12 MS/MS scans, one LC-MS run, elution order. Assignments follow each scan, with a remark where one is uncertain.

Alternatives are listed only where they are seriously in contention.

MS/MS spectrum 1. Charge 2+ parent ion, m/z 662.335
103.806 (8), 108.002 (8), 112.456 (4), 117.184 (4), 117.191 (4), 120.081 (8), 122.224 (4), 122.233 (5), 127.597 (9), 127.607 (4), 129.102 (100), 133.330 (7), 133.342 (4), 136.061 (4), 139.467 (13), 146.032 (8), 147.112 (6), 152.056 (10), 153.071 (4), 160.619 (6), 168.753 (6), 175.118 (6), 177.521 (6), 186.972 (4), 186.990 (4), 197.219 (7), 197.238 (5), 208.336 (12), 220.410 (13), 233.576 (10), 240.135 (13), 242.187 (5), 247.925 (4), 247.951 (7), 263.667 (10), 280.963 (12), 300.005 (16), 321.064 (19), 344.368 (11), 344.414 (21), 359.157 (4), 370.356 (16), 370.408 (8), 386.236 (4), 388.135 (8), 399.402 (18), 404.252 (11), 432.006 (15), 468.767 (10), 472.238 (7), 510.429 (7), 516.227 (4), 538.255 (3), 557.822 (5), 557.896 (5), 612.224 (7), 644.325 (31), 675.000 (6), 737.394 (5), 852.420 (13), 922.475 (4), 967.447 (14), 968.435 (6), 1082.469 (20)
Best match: IKDN[Deamidated]DKAEYAR (likely)
Neutral mass: 1322.655 Da
Peaks accounted for:
mz,ion
175.12,y1
242.19,b2
472.24,b4
538.26,y4
737.39,y6
852.42,y7
967.45,y8
1082.47,y9

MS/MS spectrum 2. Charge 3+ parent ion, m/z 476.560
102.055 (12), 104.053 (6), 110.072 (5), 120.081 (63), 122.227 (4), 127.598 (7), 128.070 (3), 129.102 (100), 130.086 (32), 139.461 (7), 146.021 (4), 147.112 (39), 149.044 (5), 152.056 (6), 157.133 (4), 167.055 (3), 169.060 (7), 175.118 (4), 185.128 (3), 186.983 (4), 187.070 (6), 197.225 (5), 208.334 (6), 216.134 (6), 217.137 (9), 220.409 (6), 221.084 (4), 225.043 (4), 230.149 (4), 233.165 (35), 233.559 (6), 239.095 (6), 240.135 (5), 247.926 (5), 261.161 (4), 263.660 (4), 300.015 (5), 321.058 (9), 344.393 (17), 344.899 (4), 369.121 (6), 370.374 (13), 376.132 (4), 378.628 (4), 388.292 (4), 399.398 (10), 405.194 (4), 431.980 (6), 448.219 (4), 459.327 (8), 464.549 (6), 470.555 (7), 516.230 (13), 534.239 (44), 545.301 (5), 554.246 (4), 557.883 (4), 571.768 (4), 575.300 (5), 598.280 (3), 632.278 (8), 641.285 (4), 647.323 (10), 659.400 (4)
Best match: EGVSKDDAEALKK + a calcium ion in place of two protons (+37.947 Da) (site open) (very likely)
Neutral mass: 1426.658 Da
Peaks accounted for:
mz,ion
102.06,a1
129.10,y1-H2O
130.09,y1-NH3
147.11,y1
169.06,b2-H2O
187.07,b2
376.13,b7-H2O++
388.29,y3
459.33,y4
470.56,parent-H2O+++
571.77,y10++
632.28,b12-H2O++
641.29,b12++
659.40,y6

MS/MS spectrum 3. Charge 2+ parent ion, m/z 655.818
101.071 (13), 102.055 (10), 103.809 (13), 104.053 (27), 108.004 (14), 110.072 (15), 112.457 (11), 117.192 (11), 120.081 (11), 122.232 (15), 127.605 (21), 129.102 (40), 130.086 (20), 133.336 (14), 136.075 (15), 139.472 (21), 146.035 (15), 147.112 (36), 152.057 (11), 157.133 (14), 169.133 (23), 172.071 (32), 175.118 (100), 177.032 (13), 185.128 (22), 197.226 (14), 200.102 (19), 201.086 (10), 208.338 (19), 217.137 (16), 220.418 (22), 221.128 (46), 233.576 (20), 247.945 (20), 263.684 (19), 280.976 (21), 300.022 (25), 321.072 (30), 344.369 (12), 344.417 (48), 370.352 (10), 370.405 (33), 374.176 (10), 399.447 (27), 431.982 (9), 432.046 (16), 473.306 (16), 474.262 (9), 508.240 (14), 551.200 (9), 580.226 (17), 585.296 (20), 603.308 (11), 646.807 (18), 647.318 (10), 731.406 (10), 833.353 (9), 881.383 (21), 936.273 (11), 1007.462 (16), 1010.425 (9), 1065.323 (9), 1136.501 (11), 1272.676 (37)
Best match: IAELDKEVAER with a calcium ion in place of two protons (+37.947 Da); the site is not settled (very likely)
Neutral mass: 1309.621 Da
Peaks accounted for:
mz,ion
102.06,immonium E
157.13,a2
175.12,y1
185.13,b2
474.26,y4
580.23,b5
585.30,y5-H2O
603.31,y5
646.81,parent-H2O++
731.41,y6
1007.46,b9
1136.50,b10

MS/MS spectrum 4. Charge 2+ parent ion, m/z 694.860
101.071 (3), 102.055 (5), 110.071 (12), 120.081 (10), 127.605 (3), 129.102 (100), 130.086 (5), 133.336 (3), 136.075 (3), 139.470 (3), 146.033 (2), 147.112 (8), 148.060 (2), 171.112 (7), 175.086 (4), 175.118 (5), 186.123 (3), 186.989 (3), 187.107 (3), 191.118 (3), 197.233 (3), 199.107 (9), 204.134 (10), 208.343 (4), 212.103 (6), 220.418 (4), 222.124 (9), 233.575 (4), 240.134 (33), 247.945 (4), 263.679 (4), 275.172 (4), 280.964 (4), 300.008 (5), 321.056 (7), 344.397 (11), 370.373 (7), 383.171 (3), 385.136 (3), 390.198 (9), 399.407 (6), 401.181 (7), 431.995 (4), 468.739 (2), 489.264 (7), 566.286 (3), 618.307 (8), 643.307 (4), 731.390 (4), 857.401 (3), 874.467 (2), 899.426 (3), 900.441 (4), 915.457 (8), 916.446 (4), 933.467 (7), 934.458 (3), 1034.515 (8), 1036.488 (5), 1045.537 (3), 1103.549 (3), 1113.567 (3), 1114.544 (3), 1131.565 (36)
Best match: EKPTW[Oxidation]LEVDAGK (very likely)
Cleavages seen: 10 of 11; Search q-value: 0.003; Neutral mass: 1387.705 Da
Peaks accounted for:
mz,ion
102.06,a1
129.10,y1-H2O
130.09,y1-NH3
147.11,y1
186.12,y2-H2O
187.11,y2-NH3
204.13,y2
240.13,b2-H2O
275.17,y3
383.17,int(PTW[Oxidation]-H2O)
390.20,y4
401.18,int(PTW[Oxidation])
489.26,y5
566.29,y10++
618.31,y6
643.31,int(PTW[Oxidation]LE)
731.39,y7
900.44,b7
915.46,y8-H2O
916.45,y8-NH3
933.47,y8
1034.52,y9
1113.57,y10-H2O
1114.54,b9
1131.57,y10

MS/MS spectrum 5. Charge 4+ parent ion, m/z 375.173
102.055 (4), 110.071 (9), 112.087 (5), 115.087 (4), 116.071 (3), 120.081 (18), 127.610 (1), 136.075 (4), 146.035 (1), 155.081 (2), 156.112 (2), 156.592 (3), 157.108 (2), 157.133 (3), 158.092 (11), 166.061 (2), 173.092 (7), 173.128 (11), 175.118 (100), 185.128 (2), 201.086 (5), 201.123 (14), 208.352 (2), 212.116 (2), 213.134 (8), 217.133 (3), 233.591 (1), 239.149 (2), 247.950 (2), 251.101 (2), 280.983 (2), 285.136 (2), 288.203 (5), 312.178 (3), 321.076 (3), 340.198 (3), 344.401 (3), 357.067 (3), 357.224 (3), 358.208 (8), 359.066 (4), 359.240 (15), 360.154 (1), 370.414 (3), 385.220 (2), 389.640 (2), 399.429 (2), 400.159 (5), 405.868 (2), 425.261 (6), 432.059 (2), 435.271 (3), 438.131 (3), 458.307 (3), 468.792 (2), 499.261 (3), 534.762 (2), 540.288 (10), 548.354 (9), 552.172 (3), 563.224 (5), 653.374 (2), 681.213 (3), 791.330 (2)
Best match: VRENEPFDVALR and an iron(III) ion in place of three protons (+52.911 Da), position not fixed by the fragments (very likely)
Neutral mass: 1496.663 Da
Peaks accounted for:
mz,ion
102.06,immonium E
112.09,immonium R-NH3
120.08,b2-NH3++
157.11,y1-H2O
157.13,int(AL-CO)
158.09,y1-NH3
175.12,y1
185.13,int(AL)
239.15,b2-NH3
288.20,y2
359.24,y3
360.15,int(PFD)
389.64,b6++
438.13,b3
458.31,y4
552.17,b4
681.21,b5

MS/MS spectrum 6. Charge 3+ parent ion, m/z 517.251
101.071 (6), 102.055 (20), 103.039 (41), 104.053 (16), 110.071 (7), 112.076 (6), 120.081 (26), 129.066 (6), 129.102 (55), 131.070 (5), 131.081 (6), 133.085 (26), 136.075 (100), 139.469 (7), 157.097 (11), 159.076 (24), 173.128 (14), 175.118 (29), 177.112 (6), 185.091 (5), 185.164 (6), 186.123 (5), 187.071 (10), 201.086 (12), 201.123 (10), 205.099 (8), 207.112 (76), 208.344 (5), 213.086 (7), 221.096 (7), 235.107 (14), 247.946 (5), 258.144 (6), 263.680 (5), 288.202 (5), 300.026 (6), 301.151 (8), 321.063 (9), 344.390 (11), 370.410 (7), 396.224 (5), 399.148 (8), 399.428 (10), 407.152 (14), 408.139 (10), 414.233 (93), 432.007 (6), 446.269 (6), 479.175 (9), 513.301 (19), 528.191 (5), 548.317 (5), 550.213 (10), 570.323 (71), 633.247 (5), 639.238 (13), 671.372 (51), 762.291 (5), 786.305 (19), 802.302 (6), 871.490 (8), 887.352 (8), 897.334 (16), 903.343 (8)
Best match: AYEDAETVTGVIN[Ammonia-loss]GK (likely)
Neutral mass: 1548.731 Da
Peaks accounted for:
mz,ion
102.06,immonium E
129.10,y1-H2O
131.08,int(TG-CO)
136.08,immonium Y
157.10,int(GV)
159.08,int(TG)
173.13,int(TV-CO)
186.12,y2-H2O
187.07,int(DA)
201.09,int(AE)
201.12,int(TV)
207.11,a2
235.11,b2
258.14,int(VTG)
301.15,y3
396.22,y4-H2O
408.14,int(YED)
414.23,y4
479.18,b4
513.30,y5
550.21,b5
570.32,y6
671.37,y7
762.29,b7-H2O
871.49,y9

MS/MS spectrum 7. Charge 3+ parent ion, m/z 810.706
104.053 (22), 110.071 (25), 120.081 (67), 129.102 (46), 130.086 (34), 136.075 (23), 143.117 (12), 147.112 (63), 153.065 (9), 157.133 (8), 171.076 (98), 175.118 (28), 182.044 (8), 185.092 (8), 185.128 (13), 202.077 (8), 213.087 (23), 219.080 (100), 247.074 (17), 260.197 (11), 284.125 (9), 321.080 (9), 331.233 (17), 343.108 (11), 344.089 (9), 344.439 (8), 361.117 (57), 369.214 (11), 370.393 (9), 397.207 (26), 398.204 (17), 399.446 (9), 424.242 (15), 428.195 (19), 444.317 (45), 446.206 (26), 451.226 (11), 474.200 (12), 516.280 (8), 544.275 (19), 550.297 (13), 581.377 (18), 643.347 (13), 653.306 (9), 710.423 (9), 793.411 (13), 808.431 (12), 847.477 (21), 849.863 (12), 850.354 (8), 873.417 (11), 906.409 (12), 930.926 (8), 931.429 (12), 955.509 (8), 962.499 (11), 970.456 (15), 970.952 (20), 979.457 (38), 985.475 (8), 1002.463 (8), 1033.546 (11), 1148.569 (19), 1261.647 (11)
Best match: DMGGLPDALFVIDADHEHIAIK + an iron(III) ion in place of three protons (+52.911 Da) (site open) (very likely)
Neutral mass: 2429.096 Da
Peaks accounted for:
mz,ion
104.05,immonium M
110.07,immonium H
120.08,immonium F
129.10,y1-H2O
130.09,y1-NH3
147.11,y1
157.13,int(AL-CO)
185.13,int(AL)
219.08,a2
247.07,b2
260.20,y2
331.23,y3
343.11,b4-H2O
361.12,b4
424.24,y7++
444.32,y4
446.21,a5
451.23,int(EHIA)
474.20,b5
581.38,y5
710.42,y6
847.48,y7
962.50,y8
1033.55,y9
1148.57,y10
1261.65,y11

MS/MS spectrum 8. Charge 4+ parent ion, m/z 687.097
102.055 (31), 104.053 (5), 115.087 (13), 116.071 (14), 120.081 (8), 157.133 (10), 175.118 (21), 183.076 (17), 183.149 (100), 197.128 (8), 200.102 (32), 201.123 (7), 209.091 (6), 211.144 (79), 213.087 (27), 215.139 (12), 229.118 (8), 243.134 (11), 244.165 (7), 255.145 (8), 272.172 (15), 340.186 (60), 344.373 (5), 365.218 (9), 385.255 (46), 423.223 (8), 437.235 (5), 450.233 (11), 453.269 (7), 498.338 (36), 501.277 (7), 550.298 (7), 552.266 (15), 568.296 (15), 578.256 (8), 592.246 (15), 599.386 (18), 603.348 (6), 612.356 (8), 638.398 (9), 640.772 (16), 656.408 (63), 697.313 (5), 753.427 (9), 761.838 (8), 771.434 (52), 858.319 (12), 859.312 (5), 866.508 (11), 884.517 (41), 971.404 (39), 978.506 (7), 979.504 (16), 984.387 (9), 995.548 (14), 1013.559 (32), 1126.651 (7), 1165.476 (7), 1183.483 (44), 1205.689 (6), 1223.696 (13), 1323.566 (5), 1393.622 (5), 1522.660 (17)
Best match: AQC[Cysteinyl]LAHDLPDPLEPLEIDGTLLPR (very likely)
Cleavages seen: 17 of 23; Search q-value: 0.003; Neutral mass: 2744.359 Da
Peaks accounted for:
mz,ion
102.06,immonium E
175.12,y1
183.08,b2-NH3
183.15,int(LP-CO)
197.13,int(TL-H2O)
200.10,b2
201.12,int(DL-CO)
211.14,int(LP)
213.09,int(PD)
215.14,int(TL)
229.12,int(DL)
243.13,int(LE)
255.15,y2-NH3
272.17,y2
340.19,int(PLE)
385.26,y3
423.22,int(LPDP)
437.24,int(PLEP)
453.27,int(LEPL)
498.34,y4
552.27,int(PDPLE)
568.30,int(PLEID)
592.25,b10++
599.39,y5
603.35,y11-H2O++
612.36,y11++
638.40,y6-H2O
640.77,b11++
656.41,y6
697.31,b12++
753.43,y7-H2O
761.84,b13++
771.43,y7
858.32,b7
866.51,y8-H2O
884.52,y8
971.40,b8
995.55,y9-H2O
1013.56,y9
1126.65,y10
1165.48,b10-H2O
1183.48,b10
1205.69,y11-H2O
1223.70,y11
1393.62,b12
1522.66,b13

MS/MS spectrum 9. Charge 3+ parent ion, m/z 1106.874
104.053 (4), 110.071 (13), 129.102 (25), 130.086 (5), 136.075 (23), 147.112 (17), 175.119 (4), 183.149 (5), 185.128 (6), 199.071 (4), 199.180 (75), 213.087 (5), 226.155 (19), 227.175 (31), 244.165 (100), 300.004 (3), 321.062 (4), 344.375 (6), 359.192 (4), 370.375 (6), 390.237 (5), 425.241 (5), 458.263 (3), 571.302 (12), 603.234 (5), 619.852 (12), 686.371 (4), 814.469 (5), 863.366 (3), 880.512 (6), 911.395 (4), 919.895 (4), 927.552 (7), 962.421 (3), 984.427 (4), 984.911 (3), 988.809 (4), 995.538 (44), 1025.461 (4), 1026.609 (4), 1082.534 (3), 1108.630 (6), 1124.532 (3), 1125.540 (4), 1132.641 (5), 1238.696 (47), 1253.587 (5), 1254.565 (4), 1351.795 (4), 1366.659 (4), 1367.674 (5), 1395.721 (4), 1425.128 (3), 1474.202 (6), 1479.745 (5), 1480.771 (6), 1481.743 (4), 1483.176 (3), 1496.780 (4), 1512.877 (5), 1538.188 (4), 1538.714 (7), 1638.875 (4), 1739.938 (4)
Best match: IIYC[Glutathione]DTDSIHLTGTEIPDVIKDIVDPK (likely)
Neutral mass: 3317.600 Da
Peaks accounted for:
mz,ion
110.07,immonium H
129.10,y1-H2O
130.09,y1-NH3
136.08,immonium Y
147.11,y1
199.18,a2
213.09,int(PD)
226.16,y2-H2O
227.18,b2
244.17,y2
359.19,y3
390.24,b3
425.24,int(IPDV)
458.26,y4
619.85,y11++
686.37,y6
814.47,y7
919.90,b14++
927.55,y8
984.43,b15++
995.54,y18++
1026.61,y9
1238.70,y11
1351.80,y12
1538.19,y25-NH3++
1638.88,y15
1739.94,y16

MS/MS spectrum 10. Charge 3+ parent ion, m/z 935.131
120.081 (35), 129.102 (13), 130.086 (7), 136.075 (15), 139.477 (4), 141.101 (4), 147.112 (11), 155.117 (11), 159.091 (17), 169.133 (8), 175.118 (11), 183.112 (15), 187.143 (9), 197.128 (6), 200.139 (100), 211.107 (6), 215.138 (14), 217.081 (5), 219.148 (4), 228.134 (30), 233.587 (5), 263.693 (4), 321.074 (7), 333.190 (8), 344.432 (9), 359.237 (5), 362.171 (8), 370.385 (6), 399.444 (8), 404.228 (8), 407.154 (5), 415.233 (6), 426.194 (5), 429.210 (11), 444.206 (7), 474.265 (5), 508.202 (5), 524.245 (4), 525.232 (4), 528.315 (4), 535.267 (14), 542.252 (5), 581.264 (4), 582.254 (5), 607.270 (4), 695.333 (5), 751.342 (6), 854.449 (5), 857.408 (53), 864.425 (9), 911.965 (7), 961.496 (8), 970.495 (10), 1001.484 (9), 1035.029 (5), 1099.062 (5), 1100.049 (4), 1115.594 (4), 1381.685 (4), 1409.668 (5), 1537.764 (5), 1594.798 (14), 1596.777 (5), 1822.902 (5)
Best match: NLTDYGAFVDLGGVD[Dehydrated]GLLHITDMAWK (very likely)
Cleavages seen: 17 of 25; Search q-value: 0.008; Neutral mass: 2802.371 Da
Peaks accounted for:
mz,ion
120.08,immonium F
129.10,y1-H2O
130.09,y1-NH3
136.08,immonium Y
147.11,y1
159.09,immonium W
187.14,int(LT-CO)
197.13,int(LT-H2O)
200.14,a2
211.11,b2-NH3
215.14,int(LT)
217.08,int(TD)
228.13,b2
333.19,y2
362.17,int(FVD)
404.23,y3
407.15,int(DYGA)
426.19,b4-H2O
444.21,b4
535.27,y4
607.27,b5
751.34,y6
854.45,y16++
864.43,y7
911.97,y17++
961.50,y18++
1001.48,y8
1035.03,y19++
1099.06,y21++
1381.69,y12
1537.76,y14
1594.80,y15
1822.90,y17

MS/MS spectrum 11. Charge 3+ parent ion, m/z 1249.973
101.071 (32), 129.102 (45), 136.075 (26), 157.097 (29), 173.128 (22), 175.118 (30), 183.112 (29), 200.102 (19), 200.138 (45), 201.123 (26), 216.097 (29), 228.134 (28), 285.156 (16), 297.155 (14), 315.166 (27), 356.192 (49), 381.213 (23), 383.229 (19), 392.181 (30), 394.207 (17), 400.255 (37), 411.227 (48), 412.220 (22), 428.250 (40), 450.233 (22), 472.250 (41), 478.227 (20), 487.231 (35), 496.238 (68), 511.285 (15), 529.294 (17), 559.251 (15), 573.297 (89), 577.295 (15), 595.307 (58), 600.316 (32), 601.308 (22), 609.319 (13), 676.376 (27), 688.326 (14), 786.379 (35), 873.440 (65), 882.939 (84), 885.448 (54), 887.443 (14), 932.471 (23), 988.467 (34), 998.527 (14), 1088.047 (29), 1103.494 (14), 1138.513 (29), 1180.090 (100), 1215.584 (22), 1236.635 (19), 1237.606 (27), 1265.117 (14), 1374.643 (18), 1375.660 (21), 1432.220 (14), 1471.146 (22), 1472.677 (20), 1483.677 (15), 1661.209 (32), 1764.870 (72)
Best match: GVQAMLDAVIDYLPSPVDVPAIN[Ammonia-loss]GILDDGKDTPAER (long shot)
Neutral mass: 3746.897 Da
Peaks accounted for:
mz,ion
101.07,immonium Q
129.10,a2
136.08,immonium Y
157.10,b2
175.12,y1
200.10,int(QA)
200.14,int(VQ-CO)
228.13,int(VQ)
285.16,b3
356.19,b4
381.21,int(PSPV)
392.18,int(IDY)
472.25,y4
487.23,b5
496.24,int(PSPVD)
573.30,y5
595.31,int(PSPVDV)
600.32,b6
688.33,y6
786.38,b8
873.44,y8
882.94,y17++
885.45,b9
932.47,y18++
988.47,y9
998.53,b10
1088.05,y21++
1103.49,y10
1180.09,y23++
1236.64,y24++
1432.22,y27++
1764.87,y17

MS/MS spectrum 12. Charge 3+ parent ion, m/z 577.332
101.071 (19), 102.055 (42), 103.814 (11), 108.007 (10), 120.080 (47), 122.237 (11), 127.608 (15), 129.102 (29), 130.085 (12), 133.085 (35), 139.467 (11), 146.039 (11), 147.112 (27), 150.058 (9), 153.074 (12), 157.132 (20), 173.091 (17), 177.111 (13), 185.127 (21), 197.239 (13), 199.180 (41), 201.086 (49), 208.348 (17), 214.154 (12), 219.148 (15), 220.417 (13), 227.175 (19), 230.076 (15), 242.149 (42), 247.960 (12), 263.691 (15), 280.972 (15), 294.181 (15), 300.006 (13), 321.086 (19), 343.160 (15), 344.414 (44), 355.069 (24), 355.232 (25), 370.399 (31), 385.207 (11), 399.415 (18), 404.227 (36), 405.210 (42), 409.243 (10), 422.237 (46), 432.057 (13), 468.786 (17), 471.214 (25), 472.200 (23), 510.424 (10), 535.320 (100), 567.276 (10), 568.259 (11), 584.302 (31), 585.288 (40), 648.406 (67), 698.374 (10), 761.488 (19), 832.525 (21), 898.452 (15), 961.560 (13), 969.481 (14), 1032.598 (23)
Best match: NDIQ[Deamidated]IIAEALLIQFK (very likely)
Cleavages seen: 13 of 14; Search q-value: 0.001; Neutral mass: 1728.974 Da
Peaks accounted for:
mz,ion
101.07,immonium Q
102.06,immonium E
120.08,immonium F
129.10,y1-H2O
130.09,y1-NH3
147.11,y1
157.13,int(IA-CO)
173.09,int(AE-CO)
185.13,int(IA)
199.18,int(II-CO)
201.09,int(AE)
214.15,int(IQ-CO)
227.18,int(II)
230.08,b2
242.15,int(IQ)
294.18,y2
343.16,b3
355.23,int(LIQ)
385.21,int(IAEA)
404.23,y3-H2O
405.21,y3-NH3
422.24,y3
472.20,b4
535.32,y4
567.28,b5-H2O
568.26,b5-NH3
585.29,b5
648.41,y5
698.37,b6
761.49,y6
832.53,y7
898.45,b8
961.56,y8
969.48,b9
1032.60,y9

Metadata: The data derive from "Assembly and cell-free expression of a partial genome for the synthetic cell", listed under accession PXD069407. Recorded for this sample: material: cell-free expression reaction (PURE system); time: 16 h at 37 °C; extract: tryptic digest. The digest was prepared with trypsin. Which instrument? Q Exactive.